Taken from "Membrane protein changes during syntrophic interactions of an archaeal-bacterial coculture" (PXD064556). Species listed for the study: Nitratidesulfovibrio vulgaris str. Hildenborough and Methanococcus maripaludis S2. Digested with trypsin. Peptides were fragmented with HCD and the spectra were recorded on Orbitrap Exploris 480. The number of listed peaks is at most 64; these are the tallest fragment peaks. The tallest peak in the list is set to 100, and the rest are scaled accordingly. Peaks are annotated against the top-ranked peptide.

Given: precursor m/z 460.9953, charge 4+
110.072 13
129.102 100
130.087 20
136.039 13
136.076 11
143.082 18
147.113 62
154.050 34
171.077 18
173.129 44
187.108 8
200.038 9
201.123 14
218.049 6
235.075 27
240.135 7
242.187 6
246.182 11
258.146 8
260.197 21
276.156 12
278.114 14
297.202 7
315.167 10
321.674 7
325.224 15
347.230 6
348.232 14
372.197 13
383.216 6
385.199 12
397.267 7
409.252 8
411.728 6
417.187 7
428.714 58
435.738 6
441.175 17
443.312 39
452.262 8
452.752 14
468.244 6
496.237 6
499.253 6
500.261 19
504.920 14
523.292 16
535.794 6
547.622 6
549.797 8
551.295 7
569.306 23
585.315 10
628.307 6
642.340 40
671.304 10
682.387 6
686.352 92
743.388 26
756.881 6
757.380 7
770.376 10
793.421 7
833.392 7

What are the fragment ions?
H immonium = 110.07 | y_1-H2O = 129.10 | y_1-NH3 = 130.09 | y_1 = 147.11 | a_2 = 173.13 | b_2 = 201.12 | int(VTG-H2O) = 240.14 | y_2-H2O = 242.19 | int(VTG) = 258.15 | y_2 = 260.20 | int(VTGG) = 315.17 | y_6++ = 321.67 | y_7++ = 372.20 | b_4-NH3 = 409.25 | b_9++ = 500.26 | y_14+++ = 504.92 | y_15+++ = 547.62 | b_10++ = 549.80 | y_5 = 585.32 | y_6 = 642.34 | int(PSNKED) = 671.30 | y_7 = 743.39 | y_14++ = 756.88 | y_14++ iso1 = 757.38

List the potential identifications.
SLKPSNKEDVTGGMHLK
Reliability: 99%
Runners-up: none in contention

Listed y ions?
y1, y2, y5, y6, y7, y14 and y15.